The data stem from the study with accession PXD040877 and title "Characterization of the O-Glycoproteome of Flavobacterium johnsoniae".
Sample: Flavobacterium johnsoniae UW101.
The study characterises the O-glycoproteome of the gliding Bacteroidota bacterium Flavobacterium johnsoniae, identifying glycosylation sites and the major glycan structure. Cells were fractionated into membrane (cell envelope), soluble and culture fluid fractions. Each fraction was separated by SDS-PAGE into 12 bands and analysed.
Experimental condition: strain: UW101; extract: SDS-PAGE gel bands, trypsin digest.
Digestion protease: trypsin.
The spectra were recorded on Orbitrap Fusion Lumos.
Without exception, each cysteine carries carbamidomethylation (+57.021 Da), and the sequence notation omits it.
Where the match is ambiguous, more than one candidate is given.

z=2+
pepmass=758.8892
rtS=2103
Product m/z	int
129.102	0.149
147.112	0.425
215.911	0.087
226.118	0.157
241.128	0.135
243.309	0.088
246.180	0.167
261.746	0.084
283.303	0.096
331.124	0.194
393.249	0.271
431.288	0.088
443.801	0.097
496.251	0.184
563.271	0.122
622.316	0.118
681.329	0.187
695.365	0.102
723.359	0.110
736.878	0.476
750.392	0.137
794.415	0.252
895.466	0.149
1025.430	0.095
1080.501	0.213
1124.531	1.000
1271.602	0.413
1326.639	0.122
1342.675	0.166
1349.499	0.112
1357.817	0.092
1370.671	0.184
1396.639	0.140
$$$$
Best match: (+26.02)-TRPDNALTNDFVK (45%)
Fragment assignments:
mz,ion
129.102,y1-H2O
147.112,y1
246.180,y2
331.124,int. TND
393.249,y3
496.251,b4
622.316,y5
681.329,b6
695.365,y12²⁺
723.359,y6
794.415,b7
895.466,b8
1124.531,b10
1271.602,b11
1342.675,a12
1370.671,b12